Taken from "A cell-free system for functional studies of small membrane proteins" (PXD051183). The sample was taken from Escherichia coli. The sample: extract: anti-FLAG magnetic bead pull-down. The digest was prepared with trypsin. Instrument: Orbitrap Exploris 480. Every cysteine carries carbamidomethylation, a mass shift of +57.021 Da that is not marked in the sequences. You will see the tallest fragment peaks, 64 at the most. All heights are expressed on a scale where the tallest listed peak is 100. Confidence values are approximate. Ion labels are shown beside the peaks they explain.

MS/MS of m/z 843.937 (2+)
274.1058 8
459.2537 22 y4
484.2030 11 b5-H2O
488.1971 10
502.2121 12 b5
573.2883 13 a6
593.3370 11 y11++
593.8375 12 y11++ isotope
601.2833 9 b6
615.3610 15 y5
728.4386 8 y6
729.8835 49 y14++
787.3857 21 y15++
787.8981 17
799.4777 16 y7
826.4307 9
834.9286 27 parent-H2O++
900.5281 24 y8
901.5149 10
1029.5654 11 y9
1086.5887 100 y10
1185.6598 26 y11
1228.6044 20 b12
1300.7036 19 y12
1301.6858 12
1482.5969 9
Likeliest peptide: LDGTDVGETALRPSQK [high, 99%]
PTMs: none
Elemental formula: C70H119N21O27
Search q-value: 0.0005
Protein match: Mechanosensitive channel MscK (mscK, P77338)
Protein's organism: Escherichia coli
Observed mass: 1685.859 Da
Residues whose order the peaks leave open: G3-T4, P13-K16